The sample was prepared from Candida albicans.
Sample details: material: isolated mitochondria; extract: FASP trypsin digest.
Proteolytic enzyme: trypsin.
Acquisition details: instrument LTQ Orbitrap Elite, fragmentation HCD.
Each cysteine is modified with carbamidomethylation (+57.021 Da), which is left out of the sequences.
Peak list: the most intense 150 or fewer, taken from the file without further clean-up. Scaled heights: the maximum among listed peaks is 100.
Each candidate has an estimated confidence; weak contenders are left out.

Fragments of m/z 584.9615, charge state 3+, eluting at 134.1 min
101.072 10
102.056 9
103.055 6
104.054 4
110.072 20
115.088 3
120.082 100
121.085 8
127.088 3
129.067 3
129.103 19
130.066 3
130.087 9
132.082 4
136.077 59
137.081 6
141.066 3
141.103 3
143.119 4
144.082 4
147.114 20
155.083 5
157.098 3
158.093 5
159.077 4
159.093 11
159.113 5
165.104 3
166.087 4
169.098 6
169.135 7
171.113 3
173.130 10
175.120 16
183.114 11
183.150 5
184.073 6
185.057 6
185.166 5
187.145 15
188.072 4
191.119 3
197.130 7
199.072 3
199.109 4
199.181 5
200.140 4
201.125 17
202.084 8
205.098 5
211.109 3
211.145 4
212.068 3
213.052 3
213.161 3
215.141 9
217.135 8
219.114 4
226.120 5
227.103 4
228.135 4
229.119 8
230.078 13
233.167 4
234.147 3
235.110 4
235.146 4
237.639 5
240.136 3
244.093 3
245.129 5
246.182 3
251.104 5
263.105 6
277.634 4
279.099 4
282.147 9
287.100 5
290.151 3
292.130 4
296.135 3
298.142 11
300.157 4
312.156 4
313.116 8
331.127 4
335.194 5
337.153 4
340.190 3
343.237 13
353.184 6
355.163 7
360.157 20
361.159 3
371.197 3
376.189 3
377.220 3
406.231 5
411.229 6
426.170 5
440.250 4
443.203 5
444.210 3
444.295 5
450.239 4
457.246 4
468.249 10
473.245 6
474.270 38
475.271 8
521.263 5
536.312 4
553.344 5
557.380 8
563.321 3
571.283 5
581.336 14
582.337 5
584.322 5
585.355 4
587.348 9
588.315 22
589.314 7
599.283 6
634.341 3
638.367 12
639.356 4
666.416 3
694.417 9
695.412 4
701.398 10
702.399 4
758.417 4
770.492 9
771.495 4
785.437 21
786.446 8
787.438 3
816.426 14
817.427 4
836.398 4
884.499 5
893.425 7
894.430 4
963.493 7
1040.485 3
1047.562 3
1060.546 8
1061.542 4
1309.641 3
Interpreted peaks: 147.114 (y1 +K) | 246.182 (y2 +V) | 343.237 (y3 +P) | 581.336 (y5 +TH) | 638.367 (y6 +G) | 785.437 (y7 +F) | 884.499 (y8 +V) | 1047.562 (y9 +Y) | 230.078 (b2 +ND) | 331.127 (b3 +T) | 129.103 (y1-H2O) | 130.087 (y1-NH3) | 212.068 (b2-H2O) | 213.052 (b2-NH3) | 313.116 (b3-H2O) | 202.084 (a2) | 296.135 (int. GTH) | 376.189 (int. IFD) | 426.170 (int. FDY) | 443.203 (int. FGTH) | 110.072 (H immonium) | 120.082 (F immonium) | 136.077 (Y immonium) | 121.085 (F immonium isotope) | 137.081 (Y immonium isotope) | 582.337 (y5 isotope) | 786.446 (y7 isotope)
Rank 1: NDTIFDYVFGTHPVK
Match probability: 99%
Runners-up: nothing close
Modifications: none; Formula: C82H117N19O24; Monoisotopic mass: 1751.8519 Da; Error: +6.1 ppm; Share of listed intensity explained: 34%; Backbone bonds with an ion: 10 of 14; Protein: rRNA methyltransferase 1, mitochondrial (CAALFM_C204820WA, A0A1D8PHA0); Neutral mass: 1751.863 Da; Residues whose order the peaks leave open: N1-D2, I4-D6, T11-H12
Probable co-eluting peptide: IGPAEILPFDINPTTR (3+, m/z 585.32): 171.113 (b2) | 175.120 (y1) | 468.249 (b5) | 474.270 (y4) | 588.315 (y5) | 694.417 (b7) | 701.398 (y6) | 816.426 (y7) | 963.493 (y8) | 1060.546 (y9)